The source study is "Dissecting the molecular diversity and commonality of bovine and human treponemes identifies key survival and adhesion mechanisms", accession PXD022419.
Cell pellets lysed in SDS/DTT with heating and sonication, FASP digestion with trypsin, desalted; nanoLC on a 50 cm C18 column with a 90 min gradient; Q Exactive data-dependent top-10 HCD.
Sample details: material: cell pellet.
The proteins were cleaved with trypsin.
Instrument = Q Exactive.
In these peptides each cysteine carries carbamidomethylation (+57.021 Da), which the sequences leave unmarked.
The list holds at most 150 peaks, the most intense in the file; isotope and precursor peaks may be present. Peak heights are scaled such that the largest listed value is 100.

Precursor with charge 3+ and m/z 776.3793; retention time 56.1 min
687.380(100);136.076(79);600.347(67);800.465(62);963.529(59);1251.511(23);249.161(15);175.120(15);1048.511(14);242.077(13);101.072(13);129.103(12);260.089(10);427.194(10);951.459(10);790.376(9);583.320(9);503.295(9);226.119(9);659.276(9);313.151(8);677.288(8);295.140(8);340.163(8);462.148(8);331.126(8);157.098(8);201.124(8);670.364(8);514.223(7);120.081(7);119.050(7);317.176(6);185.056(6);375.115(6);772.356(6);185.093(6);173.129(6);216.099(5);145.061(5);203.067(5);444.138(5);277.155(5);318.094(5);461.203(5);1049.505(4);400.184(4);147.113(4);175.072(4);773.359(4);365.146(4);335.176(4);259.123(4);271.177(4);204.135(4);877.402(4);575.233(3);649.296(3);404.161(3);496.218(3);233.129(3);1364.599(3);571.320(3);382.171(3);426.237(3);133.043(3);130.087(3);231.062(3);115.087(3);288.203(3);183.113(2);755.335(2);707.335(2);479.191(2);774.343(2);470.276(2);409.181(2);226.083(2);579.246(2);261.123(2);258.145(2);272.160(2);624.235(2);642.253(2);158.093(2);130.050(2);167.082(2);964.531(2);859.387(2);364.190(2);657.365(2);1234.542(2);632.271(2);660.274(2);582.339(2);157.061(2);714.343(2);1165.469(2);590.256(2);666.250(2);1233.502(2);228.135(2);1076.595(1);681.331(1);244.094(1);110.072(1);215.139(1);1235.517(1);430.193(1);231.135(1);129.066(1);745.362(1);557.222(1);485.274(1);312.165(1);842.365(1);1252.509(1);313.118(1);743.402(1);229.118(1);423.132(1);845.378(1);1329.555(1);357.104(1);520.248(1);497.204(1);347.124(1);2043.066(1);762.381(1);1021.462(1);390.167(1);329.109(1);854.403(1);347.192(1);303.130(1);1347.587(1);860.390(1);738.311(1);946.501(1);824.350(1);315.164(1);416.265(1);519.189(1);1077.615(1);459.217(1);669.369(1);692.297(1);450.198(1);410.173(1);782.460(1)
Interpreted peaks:
175.12,y_1 +R
288.20,y_2 +I
416.27,y_3 +Q
503.30,y_4 +S
600.35,y_5 +P
687.38,y_6 +S
800.47,y_7 +I
963.53,y_8 +Y
185.09,b_2 +SP
313.15,b_3 +Q
427.19,b_4 +N
514.22,b_5 +S
677.29,b_6 +Y
790.38,b_7 +L
877.40,b_8 +S
1021.46,b_10 +GS
1251.51,b_12 +DD
1364.60,b_13 +I
158.09,y_1-17
271.18,y_2-17
582.34,y_5-18
583.32,y_5-17
669.37,y_6-18
782.46,y_7-18
946.50,y_8-17
167.08,b_2-18
295.14,b_3-18
409.18,b_4-18
410.17,b_4-17
496.22,b_5-18
497.20,b_5-17
659.28,b_6-18
1233.50,b_12-18
157.10,a_2
649.30,a_6
762.38,a_7
145.06,int. SG
173.13,int. LS-28
183.11,int. LS-18
201.12,int. LS
216.10,int. SQ
226.12,int. PQ
229.12,int. DI
231.06,int. DD
249.16,int. YL-28
258.15,int. LSG
277.16,int. YL
318.09,int. SDD
340.16,int. PQN
364.19,int. SYL
365.15,int. NSY
375.12,int. GSDD
400.18,int. SPSQ
426.24,int. PSQI
590.26,int. PQNSY
101.07,Q immonium
136.08,Y immonium
660.27,b_6-18 13C
964.53,y_8 13C
1252.51,b_12 13C
Best candidate: SPQNSYLSGSDDIYISPSQIR (high, 99%)
Mods: none; Molecular formula: C100H155N27O37; Mass error: +3.6 ppm; Matched intensity: 70%; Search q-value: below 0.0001; From protein: Transcription termination factor Rho (rho, A0AA87NL78); Position in protein: 193-213; Measured neutral mass: 2326.116 Da; Order taken from the database: S1-P2, G9-S10
Likely also present: DSGAVFDCKDWPPFKEDMGK (3+, m/z 777.02): y_1 147.11, b_2 203.07, y_2 204.14, b_3 260.09, b_4 331.13, y_3 335.18, b_5 430.19, y_5 579.25, y_8 951.46, y_9 1048.51